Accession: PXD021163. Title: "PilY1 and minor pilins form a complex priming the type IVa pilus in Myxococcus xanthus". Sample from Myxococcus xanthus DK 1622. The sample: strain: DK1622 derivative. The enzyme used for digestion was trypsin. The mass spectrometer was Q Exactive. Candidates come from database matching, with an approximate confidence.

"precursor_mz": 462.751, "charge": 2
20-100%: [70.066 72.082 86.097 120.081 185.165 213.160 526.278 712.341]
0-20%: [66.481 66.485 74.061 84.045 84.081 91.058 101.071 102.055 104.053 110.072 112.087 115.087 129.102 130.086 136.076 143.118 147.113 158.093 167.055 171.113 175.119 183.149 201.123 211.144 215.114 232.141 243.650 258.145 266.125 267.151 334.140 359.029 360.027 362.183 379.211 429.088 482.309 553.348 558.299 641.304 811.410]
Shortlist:
- LVADFFGR (confidence 0.99)
Mods: none | Bonds covered: 7 of 7 | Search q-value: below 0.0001 | Species: Myxococcus xanthus | Observed mass: 923.487 Da
Peak assignments: 72.08 (immonium V), 86.10 (immonium L/I), 112.09 (immonium R-NH3), 120.08 (immonium F), 143.12 (internal-VA-CO), 158.09 (y1-NH3), 171.11 (internal-VA), 175.12 (y1), 185.17 (a2), 213.16 (b2), 215.11 (y2-NH3), 232.14 (y2), 334.14 (internal-ADF), 362.18 (y3-NH3), 379.21 (y3), 526.28 (y4), 641.30 (y5), 712.34 (y6), 811.41 (y7)